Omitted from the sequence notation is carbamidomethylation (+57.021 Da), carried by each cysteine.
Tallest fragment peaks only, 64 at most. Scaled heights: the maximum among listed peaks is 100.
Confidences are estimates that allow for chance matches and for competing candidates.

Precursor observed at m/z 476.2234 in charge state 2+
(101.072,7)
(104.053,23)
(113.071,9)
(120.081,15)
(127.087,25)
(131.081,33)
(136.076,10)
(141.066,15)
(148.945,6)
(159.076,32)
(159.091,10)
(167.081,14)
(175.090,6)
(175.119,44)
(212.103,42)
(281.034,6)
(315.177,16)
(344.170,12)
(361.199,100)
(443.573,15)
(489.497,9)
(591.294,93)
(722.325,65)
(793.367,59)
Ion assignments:
* 175.119 = y1
* 361.199 = y2
* 591.294 = y4
* 722.325 = y5
* 793.367 = y6
* 159.076 = b2
* 344.170 = y2-NH3
* 141.066 = b2-H2O
* 212.103 = b3-H2O
* 131.081 = a2
* 104.053 = immonium M
* 159.091 = immonium W
Interpretation: ASAMTEWR
Match probability: 99%
Molecular formula: C40H62N12O13S
Theoretical neutral mass: 950.4280 Da
Precursor mass error: +4.5 ppm
Intensity explained: 79%
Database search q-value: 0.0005

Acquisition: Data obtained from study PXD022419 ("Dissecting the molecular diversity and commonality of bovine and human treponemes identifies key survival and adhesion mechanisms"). Recorded for this sample: material: cell pellet. The proteins had been digested by trypsin. The data come from Q Exactive.